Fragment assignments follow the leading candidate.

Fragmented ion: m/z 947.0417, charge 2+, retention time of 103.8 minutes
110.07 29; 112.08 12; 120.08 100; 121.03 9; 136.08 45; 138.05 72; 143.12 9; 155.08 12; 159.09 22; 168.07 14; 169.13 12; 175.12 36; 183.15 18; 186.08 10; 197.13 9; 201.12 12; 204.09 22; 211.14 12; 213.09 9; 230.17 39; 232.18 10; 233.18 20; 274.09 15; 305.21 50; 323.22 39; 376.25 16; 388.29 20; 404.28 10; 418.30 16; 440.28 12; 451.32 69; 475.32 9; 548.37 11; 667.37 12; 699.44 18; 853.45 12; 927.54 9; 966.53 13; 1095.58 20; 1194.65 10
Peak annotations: 451.32 (y1); 699.44 (y3); 927.54 (y5); 376.25 (b1); 667.37 (b4); 853.45 (b5); 966.53 (b6); 1095.58 (b7); 1194.65 (b8); 120.08 (imm F); 159.09 (imm W); 305.21 (whole tag)
Candidate peptides:
* [TMTpro]-AGFSWIEVTFK[TMTpro]: 0.99
Elemental formula: C79[13C]14H139N15[15N]4O22
Calculated mass: 1892.0693 Da
Precursor mass error: -0.2 ppm
Matched intensity: 39%
Bonds covered: 7 of 10
From protein: Inter-alpha-trypsin inhibitor heavy chain H4 (ITIH4, Q14624)
Neutral mass: 1892.069 Da

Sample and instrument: Source species: Homo sapiens. Proteins were digested with trypsin. The instrument was Orbitrap Exploris 480, and the fragmentation method was HCD.